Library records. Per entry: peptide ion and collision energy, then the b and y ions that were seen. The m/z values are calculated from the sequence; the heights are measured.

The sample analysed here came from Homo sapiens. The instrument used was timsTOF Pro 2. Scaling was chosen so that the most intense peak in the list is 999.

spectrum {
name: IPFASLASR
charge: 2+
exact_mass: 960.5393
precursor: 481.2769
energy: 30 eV
|mass/charge|Int.|annotation|
|-----|-----|-----|
|262.1510|147|y(2)|
|333.1881|199|y(3)|
|358.2125|223|b(3)|
|429.2496|141|b(4)|
|446.2722|197|y(4)|
|516.2817|125|b(5)|
|533.3042|149|y(5)|
|604.3413|999|y(6)|
|751.4097|642|y(7)|
|848.4625|456|y(8)|
}

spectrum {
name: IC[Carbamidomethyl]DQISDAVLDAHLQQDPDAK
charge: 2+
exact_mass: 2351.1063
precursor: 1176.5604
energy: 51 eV
|mass/charge|Int.|annotation|
|-----|-----|-----|
|430.2296|999|y(4)|
|517.2075|571|b(4)|
|630.2916|619|b(5)|
|801.3737|630|y(7)|
|832.3505|833|b(7)|
|903.3876|380|b(8)|
|1002.4561|571|b(9)|
|1051.5167|701|y(9)|
|1122.5538|630|y(10)|
|1230.5671|262|b(11)|
|1237.5808|464|y(11)|
|1449.7333|773|y(13)|
|1635.7972|107|y(15)|
}

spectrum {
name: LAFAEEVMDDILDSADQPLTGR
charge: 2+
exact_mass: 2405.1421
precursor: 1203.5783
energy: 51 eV
|mass/charge|Int.|annotation|
|-----|-----|-----|
|532.2766|764|b(5)|
|543.3250|877|y(5)|
|661.3192|469|b(6)|
|671.3835|673|y(6)|
|1172.5906|560|y(11)|
|1234.5660|571|b(11)|
|1285.6747|999|y(12)|
|1347.6500|184|b(12)|
}

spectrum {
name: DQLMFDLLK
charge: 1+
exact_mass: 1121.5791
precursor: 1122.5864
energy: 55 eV
|mass/charge|Int.|annotation|
|-----|-----|-----|
|244.0928|420|b(2)|
|260.1969|412|y(2)|
|373.2809|728|y(3)|
|488.2173|437|b(4)|
|750.3127|999|b(6)|
|863.3968|949|b(7)|
|976.4808|495|b(8)|
}

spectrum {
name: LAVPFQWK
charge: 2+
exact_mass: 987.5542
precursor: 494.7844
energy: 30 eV
|mass/charge|Int.|annotation|
|-----|-----|-----|
|284.1969|458|b(3)|
|333.1921|293|y(2)|
|461.2507|314|y(3)|
|528.3181|450|b(5)|
|608.3191|145|y(4)|
|705.3719|999|y(5)|
|804.4403|326|y(6)|
|875.4774|508|y(7)|
}

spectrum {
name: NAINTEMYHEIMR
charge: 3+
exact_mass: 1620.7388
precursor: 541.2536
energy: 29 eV
|mass/charge|Int.|annotation|
|-----|-----|-----|
|490.2281|371|y(7)++|
|554.7493|635|y(8)++|
|605.2732|742|y(9)++|
|643.3046|385|b(6)|
|662.2947|432|y(10)++|
|685.3450|864|y(5)|
|718.8367|918|y(11)++|
|848.4083|182|y(6)|
|979.4488|999|y(7)|
|1108.4915|614|y(8)|
|1209.5391|574|y(9)|
|1323.5820|310|y(10)|
}

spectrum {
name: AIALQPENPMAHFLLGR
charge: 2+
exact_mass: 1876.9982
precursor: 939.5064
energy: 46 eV
|mass/charge|Int.|annotation|
|-----|-----|-----|
|256.1656|318|b(3)|
|345.2245|655|y(3)|
|369.2496|999|b(4)|
|458.3085|337|y(4)|
|497.3082|500|b(5)|
|594.3610|688|b(6)|
|605.3770|700|y(5)|
|723.4036|143|b(7)|
|742.4359|545|y(6)|
|934.4993|623|b(9)|
|944.5135|156|y(8)|
|1041.5663|571|y(9)|
|1065.5398|571|b(10)|
|1136.5769|260|b(11)|
|1155.6091|597|y(10)|
|1381.7045|370|y(12)|
|1509.7631|370|y(13)|
|1533.7882|65|b(14)|
}

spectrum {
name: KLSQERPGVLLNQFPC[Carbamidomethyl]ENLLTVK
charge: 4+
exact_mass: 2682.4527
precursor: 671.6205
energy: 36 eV
|mass/charge|Int.|annotation|
|-----|-----|-----|
|246.1812|257|y(2)|
|347.2289|229|y(3)|
|448.7511|238|b(8)++|
|498.2853|229|b(9)++|
|537.2866|229|y(9)++|
|554.8273|999|b(10)++|
|573.3970|272|y(5)|
|610.8208|245|y(10)++|
|611.3693|217|b(11)++|
|668.3908|559|b(12)++|
|687.4399|245|y(6)|
|732.4201|489|b(13)++|
|805.9543|272|b(14)++|
|816.4825|145|y(7)|
|976.5132|344|y(8)|
|1073.5659|78|y(9)|
|1108.6473|202|b(10)|
|1219.6466|193|b(21)++|
|1220.6344|109|y(10)|
|1221.7313|181|b(11)|
|1335.7743|154|b(12)|
}

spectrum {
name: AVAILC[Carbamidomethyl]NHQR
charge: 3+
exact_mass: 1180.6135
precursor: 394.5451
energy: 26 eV
|mass/charge|Int.|annotation|
|-----|-----|-----|
|277.6433|371|y(4)++|
|303.1775|230|y(2)|
|357.6587|299|y(5)++|
|414.2007|418|y(6)++|
|440.2289|504|b(8)++|
|440.2365|905|y(3)|
|470.7427|376|y(7)++|
|506.2613|632|y(8)++|
|554.2794|931|y(4)|
|714.3100|999|y(5)|
|827.3941|777|y(6)|
|940.4781|324|y(7)|
|1011.5153|145|y(8)|
}

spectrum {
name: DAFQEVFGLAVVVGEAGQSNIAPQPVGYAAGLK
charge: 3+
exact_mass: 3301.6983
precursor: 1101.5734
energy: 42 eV
|mass/charge|Int.|annotation|
|-----|-----|-----|
|550.8086|999|y(11)++|
|679.3774|629|y(7)|
|690.3093|86|b(6)|
|837.3777|551|b(7)|
|875.4985|947|y(9)|
|894.3992|517|b(8)|
|1100.6099|370|y(11)|
|1171.6470|689|y(12)|
|1177.5887|388|b(11)|
|1233.6711|991|y(26)++|
|1276.6572|474|b(12)|
|1398.7739|345|y(14)|
}

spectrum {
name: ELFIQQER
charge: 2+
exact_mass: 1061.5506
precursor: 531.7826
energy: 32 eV
|mass/charge|Int.|annotation|
|-----|-----|-----|
|243.1339|657|b(2)|
|390.2024|759|b(3)|
|432.2201|529|y(3)|
|560.2787|999|y(4)|
|673.3628|945|y(5)|
|820.4312|668|y(6)|
|933.5153|347|y(7)|
}

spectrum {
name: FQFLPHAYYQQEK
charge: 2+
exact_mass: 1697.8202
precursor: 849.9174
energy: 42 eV
|mass/charge|Int.|annotation|
|-----|-----|-----|
|276.1343|649|b(2)|
|423.2027|999|b(3)|
|536.2867|871|b(4)|
|770.3984|521|b(6)|
|858.3992|504|y(6)|
|929.4363|734|y(7)|
|1004.4988|990|b(8)|
|1066.4952|367|y(8)|
|1163.5480|367|y(9)|
|1423.7004|427|y(11)|
}

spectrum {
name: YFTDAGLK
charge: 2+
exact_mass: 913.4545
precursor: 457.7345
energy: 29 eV
|mass/charge|Int.|annotation|
|-----|-----|-----|
|311.1390|484|b(2)|
|388.2554|784|y(4)|
|503.2824|999|y(5)|
|604.3301|553|y(6)|
|751.3985|768|y(7)|
|768.3563|69|b(7)|
}